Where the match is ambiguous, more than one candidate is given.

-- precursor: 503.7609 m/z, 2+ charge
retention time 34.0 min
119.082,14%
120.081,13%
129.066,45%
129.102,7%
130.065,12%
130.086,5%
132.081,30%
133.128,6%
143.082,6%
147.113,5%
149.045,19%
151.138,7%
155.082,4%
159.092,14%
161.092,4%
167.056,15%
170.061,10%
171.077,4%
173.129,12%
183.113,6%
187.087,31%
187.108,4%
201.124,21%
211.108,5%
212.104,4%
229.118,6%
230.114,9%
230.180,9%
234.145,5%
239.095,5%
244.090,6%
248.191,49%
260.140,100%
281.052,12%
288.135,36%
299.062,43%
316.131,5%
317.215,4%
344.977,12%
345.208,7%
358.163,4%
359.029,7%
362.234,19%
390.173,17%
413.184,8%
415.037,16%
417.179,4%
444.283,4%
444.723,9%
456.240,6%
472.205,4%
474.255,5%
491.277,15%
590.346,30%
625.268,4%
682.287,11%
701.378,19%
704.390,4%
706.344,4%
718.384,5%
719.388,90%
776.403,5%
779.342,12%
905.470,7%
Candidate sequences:
#1 TWEVENPK(+4.03) (confidence 0.99)
PTMs: a SILAC label on K8
Elemental formula: C45H63[2H]4N11O15
Calculated monoisotopic mass: 1005.5069 Da
Share of listed intensity explained: 51%
Bonds covered: 7 of 7
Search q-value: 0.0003
Precursor neutral mass: 1005.507 Da
Residues the ladder does not order: none
Fragment ions:
a2 260.140
y6 719.388
y2 248.191
b2 288.135
y5 590.346
internal-EV-CO 201.124
y3 362.234
y6-H2O 701.378
y4 491.277
immonium W 159.092
y2-H2O 230.180
y7-NH3++ 444.723
y1 151.138
y3-NH3 345.208
y7 905.470
internal-EV 229.118
y1-H2O 133.128
internal-WE 316.131
y4-NH3 474.255
internal-EV-H2O 211.108
b3 417.179
internal-EVEN 472.205
internal-EVE 358.163
internal-NP 212.104

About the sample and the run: Taxonomy: Homo sapiens. Recorded for this sample: strain: HAP1; material: cells; dose: 5 µM; time: 4 hours; extract: diGly (ubiquitin remnant) peptide enrichment. Protease for the digest: trypsin. Measured on Q Exactive Plus (HCD).